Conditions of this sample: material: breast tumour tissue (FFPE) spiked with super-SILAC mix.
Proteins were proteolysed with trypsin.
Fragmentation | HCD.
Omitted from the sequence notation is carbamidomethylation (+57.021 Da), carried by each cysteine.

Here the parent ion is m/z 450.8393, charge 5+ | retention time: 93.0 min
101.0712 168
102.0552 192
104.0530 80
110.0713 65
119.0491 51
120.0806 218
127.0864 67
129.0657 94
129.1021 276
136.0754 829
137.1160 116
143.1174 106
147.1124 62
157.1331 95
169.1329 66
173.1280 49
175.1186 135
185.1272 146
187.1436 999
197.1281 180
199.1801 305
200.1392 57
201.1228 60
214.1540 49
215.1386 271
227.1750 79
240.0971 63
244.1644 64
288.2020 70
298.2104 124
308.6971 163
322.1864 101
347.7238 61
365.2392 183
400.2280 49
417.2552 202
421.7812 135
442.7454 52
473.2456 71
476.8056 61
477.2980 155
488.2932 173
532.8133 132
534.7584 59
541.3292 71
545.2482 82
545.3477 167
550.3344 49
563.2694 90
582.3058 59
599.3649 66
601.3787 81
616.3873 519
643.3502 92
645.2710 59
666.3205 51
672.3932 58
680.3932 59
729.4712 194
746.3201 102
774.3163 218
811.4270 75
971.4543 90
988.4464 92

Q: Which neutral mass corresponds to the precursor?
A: Multiplying (m/z − 1.00728) by 5 gives a neutral mass of 2249.160 Da.

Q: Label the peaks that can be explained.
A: immonium Q 101.0712 | immonium E 102.0552 | immonium M 104.0530 | y(1)-H2O 129.1021 | immonium Y 136.0754 | y(1) 147.1124 | internal IA-CO 157.1331 | internal IA 185.1272 | a(2) 187.1436 | b(2)-H2O 197.1281 | internal LI-CO 199.1801 | internal AK 200.1392 | b(2) 215.1386 | internal LI 227.1750 | internal LIA 298.2104 | y(5)²⁺ 308.6971 | y(6)²⁺ 365.2392 | y(3)-NH3 400.2280 | y(3) 417.2552 | y(7)²⁺ 421.7812 | y(8)-NH3²⁺ 477.2980 | y(9)-H2O²⁺ 541.3292 | internal MRQE 545.2482 | y(4) 545.3477 | y(9)²⁺ 550.3344 | y(5)-NH3 599.3649 | y(5) 616.3873 | y(6) 729.4712 | b(8) 988.4464

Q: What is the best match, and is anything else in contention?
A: TLNDMRQEYEQLIAKNRK, confident

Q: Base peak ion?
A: Assignment for m/z 187.1436: a(2), i.e. the first 2 residues (TL), charge 1+, minus CO.

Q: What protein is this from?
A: Keratin, type I cytoskeletal 9 (KRT9, P35527), residues 322 to 339.

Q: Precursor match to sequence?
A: Since the calculated m/z is 450.8390, the error works out to +0.7 ppm.

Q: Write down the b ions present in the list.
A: b2 and b8.